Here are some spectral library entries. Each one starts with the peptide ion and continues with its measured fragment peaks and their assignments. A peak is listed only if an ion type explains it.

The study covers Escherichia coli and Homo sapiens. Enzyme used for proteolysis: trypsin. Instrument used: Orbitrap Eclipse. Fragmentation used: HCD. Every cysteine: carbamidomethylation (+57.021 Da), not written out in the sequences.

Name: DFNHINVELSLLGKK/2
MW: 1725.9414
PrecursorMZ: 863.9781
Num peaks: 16
110.071 55 imm H
120.080 31 imm F
129.102 100 y1-H2O
130.086 12 y1-NH3
147.113 32 y1
235.108 17 a2
332.229 37 y3
445.315 21 y4
486.210 36 a4
514.205 49 b4
599.290 12 a5
627.291 21 b5
645.430 13 y6
840.402 13 b7
1100.665 22 y10
1213.751 12 y11
Probability correct: 99%

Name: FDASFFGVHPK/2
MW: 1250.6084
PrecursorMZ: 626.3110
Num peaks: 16
110.071 25 imm H
120.081 100 imm F
129.102 40 y1-H2O
147.113 24 y1
235.108 33 a2
244.166 44 y2
263.103 81 b2
334.140 17 b3
381.225 20 y3
441.225 16 FGVH internal
537.314 26 y5
684.383 47 y6
831.449 33 y7
918.483 42 y8
989.519 31 y9
1104.545 17 y10
Probability correct: 99%